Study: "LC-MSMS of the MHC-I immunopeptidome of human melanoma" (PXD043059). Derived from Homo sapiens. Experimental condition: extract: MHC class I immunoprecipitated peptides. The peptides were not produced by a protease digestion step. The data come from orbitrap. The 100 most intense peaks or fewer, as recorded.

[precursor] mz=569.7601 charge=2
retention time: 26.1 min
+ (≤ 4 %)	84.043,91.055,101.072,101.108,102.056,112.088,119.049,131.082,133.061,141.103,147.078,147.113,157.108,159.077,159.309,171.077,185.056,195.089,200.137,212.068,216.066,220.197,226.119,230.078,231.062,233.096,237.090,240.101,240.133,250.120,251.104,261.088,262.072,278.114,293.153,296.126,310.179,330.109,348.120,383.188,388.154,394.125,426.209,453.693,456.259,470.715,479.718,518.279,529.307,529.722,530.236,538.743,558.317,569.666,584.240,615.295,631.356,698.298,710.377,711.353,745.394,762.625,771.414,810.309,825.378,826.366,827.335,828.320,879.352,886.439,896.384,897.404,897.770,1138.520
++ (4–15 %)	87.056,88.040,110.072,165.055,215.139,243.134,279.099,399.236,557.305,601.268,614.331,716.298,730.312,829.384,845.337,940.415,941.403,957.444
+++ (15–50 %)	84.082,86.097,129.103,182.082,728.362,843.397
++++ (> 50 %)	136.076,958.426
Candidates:
1. IERGTGNDNY (0.99)
Modified residues: none | Elemental formula: C46H71N15O19 | Calculated monoisotopic mass: 1137.5051 Da | Explained intensity: 56% | Protein: NEDD8 ultimate buster 1 (NUB1, Q9Y5A7) | Taxon: Homo sapiens | Order not shown by the fragments: I1-E2
Fragment ions:
182.082 → y1
296.126 → y2
896.384 → y8
243.134 → b2
399.236 → b3
456.259 → b4
557.305 → b5
614.331 → b6
728.362 → b7
843.397 → b8
957.444 → b9
278.114 → y2-H2O
279.099 → y2-NH3
394.125 → y3-NH3
879.352 → y8-NH3
711.353 → b7-NH3
825.378 → b8-H2O
826.366 → b8-NH3
940.415 → b9-NH3
470.715 → b9-NH3++
215.139 → a2
529.307 → a5
1138.520 → prec
131.082 → internal GT-CO
159.077 → internal GT
230.078 → internal ND
84.043 → imm. E-H2O
86.097 → imm. L/I
87.056 → imm. N
88.040 → imm. D
102.056 → imm. E
112.088 → imm. R-NH3
136.076 → imm. Y